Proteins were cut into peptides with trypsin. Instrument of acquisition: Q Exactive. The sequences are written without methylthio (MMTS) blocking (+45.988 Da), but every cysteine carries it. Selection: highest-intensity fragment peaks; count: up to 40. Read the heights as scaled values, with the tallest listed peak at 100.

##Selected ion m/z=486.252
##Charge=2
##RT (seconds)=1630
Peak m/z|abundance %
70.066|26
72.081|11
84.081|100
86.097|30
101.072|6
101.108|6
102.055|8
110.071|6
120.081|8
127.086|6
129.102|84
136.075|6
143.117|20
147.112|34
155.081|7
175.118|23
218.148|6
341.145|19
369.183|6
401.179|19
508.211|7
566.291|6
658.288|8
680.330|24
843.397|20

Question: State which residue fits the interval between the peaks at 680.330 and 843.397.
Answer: The distance between the peaks is 163.067, which fits the residue mass of tyrosine (Y), 163.063.

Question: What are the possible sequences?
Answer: KYNSQGFK
Assignment confidence: 99%
Runners-up: nothing close

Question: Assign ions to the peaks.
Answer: y1+ at 147.112, y5+ at 566.291, y6+ at 680.330, y7+ at 843.397, y1-H2O+ at 129.102, a1+ at 101.108, imm K-NH3 at 84.081, imm Q at 101.072, imm F at 120.081, imm Y at 136.075

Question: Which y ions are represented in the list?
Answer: y1, y5, y6 and y7.

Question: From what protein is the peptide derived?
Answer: DNA polymerase delta catalytic subunit (POL3, P15436), residues 53 to 60.

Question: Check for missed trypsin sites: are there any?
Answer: 1 left uncut: after K1.